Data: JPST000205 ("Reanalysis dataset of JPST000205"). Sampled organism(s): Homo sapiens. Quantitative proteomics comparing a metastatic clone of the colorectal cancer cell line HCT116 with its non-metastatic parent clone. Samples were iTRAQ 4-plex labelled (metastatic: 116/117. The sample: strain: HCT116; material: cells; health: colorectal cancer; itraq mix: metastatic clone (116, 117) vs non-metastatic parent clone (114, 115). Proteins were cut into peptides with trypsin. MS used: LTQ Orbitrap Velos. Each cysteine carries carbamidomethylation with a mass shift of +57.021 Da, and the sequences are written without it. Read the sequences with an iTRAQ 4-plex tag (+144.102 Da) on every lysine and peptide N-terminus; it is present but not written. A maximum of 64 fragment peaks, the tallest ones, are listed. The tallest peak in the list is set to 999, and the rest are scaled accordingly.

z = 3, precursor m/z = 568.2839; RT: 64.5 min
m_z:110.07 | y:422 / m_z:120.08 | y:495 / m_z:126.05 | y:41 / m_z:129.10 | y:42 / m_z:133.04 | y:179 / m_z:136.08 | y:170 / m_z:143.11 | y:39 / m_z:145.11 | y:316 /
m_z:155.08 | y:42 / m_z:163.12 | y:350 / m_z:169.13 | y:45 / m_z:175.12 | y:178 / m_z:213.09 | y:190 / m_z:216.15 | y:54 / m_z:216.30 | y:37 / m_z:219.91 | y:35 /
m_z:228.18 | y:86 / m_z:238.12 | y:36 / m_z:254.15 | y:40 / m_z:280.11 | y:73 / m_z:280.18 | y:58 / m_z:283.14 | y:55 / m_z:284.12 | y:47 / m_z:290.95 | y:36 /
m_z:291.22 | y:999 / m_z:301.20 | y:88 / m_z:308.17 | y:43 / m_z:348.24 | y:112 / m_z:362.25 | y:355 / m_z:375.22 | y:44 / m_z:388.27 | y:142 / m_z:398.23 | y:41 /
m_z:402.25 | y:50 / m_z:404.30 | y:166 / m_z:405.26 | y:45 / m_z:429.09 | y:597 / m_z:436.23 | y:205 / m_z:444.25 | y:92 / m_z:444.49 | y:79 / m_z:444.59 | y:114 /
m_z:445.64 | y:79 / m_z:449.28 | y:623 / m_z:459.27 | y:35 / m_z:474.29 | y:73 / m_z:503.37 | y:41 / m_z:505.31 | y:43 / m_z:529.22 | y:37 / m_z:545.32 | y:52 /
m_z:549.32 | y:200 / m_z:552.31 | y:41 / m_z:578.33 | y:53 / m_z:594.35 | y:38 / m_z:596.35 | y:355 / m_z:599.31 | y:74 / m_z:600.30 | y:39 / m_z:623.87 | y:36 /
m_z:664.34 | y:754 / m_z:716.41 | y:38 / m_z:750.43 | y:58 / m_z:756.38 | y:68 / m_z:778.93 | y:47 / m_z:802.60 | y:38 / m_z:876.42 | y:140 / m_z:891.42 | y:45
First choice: YQIDPDACFSAK
Match probability: 0.99
Formula: C70[13C]6H115N17[15N]2O23S
Calculated mass: 1701.8276 Da
Error: +1.3 ppm
Backbone bonds with an ion: 10 of 11
Neutral mass: 1701.830 Da
What each peak is:
291.22,y1
362.25,y2
449.28,y3
596.35,y4
756.38,y5
308.17,b1
436.23,b2
549.32,b3
664.34,b4
876.42,b6
578.33,y4-H2O
280.18,a1
213.09,DP internal
284.12,PDA internal
120.08,F immonium
133.04,C(cam) immonium
136.08,Y immonium
145.11,intact tag